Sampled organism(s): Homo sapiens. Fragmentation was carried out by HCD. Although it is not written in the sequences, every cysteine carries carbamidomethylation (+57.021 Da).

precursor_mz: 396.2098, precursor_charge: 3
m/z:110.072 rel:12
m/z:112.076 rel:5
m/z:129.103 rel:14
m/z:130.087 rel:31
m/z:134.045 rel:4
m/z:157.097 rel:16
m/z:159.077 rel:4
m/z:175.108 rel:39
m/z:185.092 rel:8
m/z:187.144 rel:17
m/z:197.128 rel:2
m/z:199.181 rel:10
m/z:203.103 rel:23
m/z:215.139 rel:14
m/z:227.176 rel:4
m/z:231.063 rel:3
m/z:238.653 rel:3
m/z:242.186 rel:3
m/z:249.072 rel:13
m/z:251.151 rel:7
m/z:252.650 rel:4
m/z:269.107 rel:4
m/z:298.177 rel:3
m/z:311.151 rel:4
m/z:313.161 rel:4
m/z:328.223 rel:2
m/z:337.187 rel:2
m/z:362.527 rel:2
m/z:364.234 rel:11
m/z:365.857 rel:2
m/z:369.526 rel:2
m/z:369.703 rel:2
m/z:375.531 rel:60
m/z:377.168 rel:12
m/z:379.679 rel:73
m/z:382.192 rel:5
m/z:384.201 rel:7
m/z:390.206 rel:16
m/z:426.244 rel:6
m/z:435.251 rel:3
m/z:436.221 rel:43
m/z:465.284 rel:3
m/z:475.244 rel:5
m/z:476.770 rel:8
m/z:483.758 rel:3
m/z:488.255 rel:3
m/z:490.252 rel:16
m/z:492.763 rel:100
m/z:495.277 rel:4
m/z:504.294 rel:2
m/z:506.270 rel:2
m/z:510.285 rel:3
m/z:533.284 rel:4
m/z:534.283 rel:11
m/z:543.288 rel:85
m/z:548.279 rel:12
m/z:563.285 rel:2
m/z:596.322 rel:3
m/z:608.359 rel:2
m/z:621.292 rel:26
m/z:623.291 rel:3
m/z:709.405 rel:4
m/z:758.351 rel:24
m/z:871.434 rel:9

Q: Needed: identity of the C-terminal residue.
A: Aspartate (D)

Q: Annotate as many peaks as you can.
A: y(1) +D = 134.045; y(2) +D = 249.072; y(3) +K = 377.168; y(4) +L = 490.252; y(5) +M = 621.292; y(5)++ = 311.151; y(6) +H = 758.351; y(6)++ = 379.679; y(7) +L = 871.434; y(7)++ = 436.221; y(8)++ +L = 492.763; y(9)++ +T = 543.288; y(9)+++ = 362.527; b(2) +TT = 203.103; y(2)-H2O = 231.063; y(8)-H2O++ = 483.758; y(9)-H2O++ = 534.283; b(2)-H2O = 185.092; b(3)-H2O = 298.177; a(2) = 175.108; precursor-H2O+++ = 390.206; internal TL-CO = 187.144; internal TL-H2O = 197.128; internal LL-CO = 199.181; internal TL = 215.139; internal LL = 227.176; internal LK = 242.186; internal LH = 251.151; internal HM = 269.107; internal TLL = 328.223; internal LLH = 364.234; internal LHM = 382.192; internal TLLH = 465.284; internal MLKD = 488.255; internal LLHM = 495.277; internal HMLK = 510.285; Imm-H = 110.072

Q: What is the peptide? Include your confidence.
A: TTLLHMLKDD 99%